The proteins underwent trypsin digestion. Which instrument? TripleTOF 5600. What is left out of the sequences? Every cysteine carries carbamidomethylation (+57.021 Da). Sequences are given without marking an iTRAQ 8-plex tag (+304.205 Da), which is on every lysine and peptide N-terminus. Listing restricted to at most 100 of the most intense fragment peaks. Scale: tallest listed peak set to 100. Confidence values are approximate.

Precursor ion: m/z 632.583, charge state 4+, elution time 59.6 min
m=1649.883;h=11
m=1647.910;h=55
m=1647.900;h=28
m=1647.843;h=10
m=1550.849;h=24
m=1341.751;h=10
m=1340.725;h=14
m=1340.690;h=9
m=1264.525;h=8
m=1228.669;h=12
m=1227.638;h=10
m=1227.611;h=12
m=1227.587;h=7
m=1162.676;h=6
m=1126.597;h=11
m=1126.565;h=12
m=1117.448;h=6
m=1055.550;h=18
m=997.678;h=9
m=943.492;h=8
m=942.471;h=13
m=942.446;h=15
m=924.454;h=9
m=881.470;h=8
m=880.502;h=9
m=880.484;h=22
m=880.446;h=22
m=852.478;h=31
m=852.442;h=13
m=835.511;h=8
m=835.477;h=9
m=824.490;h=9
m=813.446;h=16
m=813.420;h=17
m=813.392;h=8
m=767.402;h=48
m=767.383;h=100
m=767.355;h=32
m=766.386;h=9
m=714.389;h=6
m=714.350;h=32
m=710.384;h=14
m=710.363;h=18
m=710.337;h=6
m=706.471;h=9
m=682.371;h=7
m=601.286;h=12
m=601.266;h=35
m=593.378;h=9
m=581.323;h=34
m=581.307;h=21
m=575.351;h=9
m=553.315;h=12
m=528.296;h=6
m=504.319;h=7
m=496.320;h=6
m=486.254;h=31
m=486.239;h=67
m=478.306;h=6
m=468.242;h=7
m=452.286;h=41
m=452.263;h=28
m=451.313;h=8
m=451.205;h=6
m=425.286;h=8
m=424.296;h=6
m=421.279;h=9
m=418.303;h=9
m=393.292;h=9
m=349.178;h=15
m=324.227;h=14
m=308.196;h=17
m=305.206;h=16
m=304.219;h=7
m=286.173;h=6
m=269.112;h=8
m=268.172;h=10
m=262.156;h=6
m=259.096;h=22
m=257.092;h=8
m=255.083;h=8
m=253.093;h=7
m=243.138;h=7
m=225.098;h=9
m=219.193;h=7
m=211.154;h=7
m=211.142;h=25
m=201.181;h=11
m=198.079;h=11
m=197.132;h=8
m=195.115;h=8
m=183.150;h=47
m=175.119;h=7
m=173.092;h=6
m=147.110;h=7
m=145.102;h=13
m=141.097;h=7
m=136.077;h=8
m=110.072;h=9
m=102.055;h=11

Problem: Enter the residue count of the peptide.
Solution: Length: 20 residues.

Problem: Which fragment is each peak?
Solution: 767.383 = b4 | 486.239 = y4 | 1647.910 = y15 | 767.402 = y14-NH3++ | 183.150 = internal LP-CO | 452.286 = b1 | 601.266 = y5 | 581.323 = b2 | 714.350 = y6 | 852.478 = a5 | 211.142 = internal LP | 1550.849 = y14 | 880.484 = b5 | 259.096 = internal EE | 710.363 = b3 | 1055.550 = y9 | 308.196 = internal LPP | 813.420 = y7 | 349.178 = y3 | 1340.725 = y12 | 324.227 = internal PIL | 942.471 = y8 | 553.315 = a2 | 1126.597 = y10 | 102.055 = Imm-E | 1227.638 = y11 | 225.098 = internal HS | 110.072 = Imm-H | 421.279 = internal LPPI | 924.454 = y8-H2O | 195.115 = internal PP | 175.119 = y1 | 253.093 = internal DH | 468.242 = y4-H2O | 243.138 = internal LE | 682.371 = a3 | 496.320 = internal PILTA | 528.296 = y9++ | 173.092 = internal TA | 424.296 = a1 | 262.156 = y2 | 286.173 = internal LTA

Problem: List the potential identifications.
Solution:
1) FEEGLPPILTALEVLDHSSR (99%)

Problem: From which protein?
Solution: ATP synthase subunit beta (Ahy_B09g099922, A0A444XW75), residues 104 to 123; number of other genes with the same peptide: 1.

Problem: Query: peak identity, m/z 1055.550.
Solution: The peak at m/z 1055.550 belongs to y9, i.e. the last 9 residues (LEVLDHSSR), charge 1+.

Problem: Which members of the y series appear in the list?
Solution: y1, y2, y3, y4, y5, y6, y7, y8, y9, y10, y11, y12, y14 and y15.